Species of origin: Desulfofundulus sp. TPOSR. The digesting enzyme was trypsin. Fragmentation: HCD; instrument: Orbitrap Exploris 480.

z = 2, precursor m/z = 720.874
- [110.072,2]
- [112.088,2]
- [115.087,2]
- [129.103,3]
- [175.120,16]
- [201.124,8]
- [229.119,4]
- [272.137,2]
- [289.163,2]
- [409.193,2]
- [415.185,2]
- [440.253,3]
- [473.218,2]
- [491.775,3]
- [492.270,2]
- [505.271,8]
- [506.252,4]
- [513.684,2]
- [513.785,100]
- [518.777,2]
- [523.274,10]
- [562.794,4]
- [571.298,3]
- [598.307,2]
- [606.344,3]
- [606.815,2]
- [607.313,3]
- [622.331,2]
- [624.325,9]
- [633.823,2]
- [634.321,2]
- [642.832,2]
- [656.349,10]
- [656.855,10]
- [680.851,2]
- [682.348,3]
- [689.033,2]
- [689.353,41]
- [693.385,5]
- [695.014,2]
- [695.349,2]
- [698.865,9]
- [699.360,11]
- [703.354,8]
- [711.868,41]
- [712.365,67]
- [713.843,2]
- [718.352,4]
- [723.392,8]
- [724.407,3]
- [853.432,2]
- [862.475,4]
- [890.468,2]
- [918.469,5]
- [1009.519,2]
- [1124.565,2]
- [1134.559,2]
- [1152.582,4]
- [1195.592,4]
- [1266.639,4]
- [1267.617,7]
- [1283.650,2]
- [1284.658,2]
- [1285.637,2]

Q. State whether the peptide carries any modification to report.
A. None.

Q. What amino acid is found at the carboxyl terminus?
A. R, that is, arginine.

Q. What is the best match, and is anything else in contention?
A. EVADFRVTPHNR
Conf.: confident, 99%

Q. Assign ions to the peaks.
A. 175.12 is y1 | 289.16 is y2 | 523.27 is y4 | 624.33 is y5 | 723.39 is y6 | 440.25 is y7++ | 513.79 is y8++ | 571.30 is y9++ | 606.82 is y10++ | 656.35 is y11++ | 229.12 is b2 | 415.19 is b4 | 718.35 is b6 | 918.47 is b8 | 1152.58 is b10 | 1266.64 is b11 | 633.82 is b11++ | 272.14 is y2-NH3 | 409.19 is y3-NH3 | 506.25 is y4-NH3 | 862.48 is y7-NH3 | 1009.52 is y8-NH3 | 505.27 is y8-NH3++ | 1124.57 is y9-NH3 | 562.79 is y9-NH3++ | 1195.59 is y10-NH3 | 598.31 is y10-NH3++ | 1134.56 is b10-H2O | 201.12 is a2 | 711.87 is parent-H2O++ | 712.37 is parent-NH3++ | 110.07 is Imm-H | 112.09 is Imm-R-NH3 | 607.31 is y10++ isotope | 634.32 is b11++ isotope | 656.86 is y11++ isotope

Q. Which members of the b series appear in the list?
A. b2, b4, b6, b8, b10 and b11.

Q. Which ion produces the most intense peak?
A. Ion: y8++. m/z: 513.785. Corresponds to the last 8 residues (FRVTPHNR), charge 2+.

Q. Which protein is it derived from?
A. Nicotinate phosphoribosyltransferase (SAMN02745219_02873, A0A1M6KG07, Desulfofundulus thermosubterraneus), residues 12 to 23.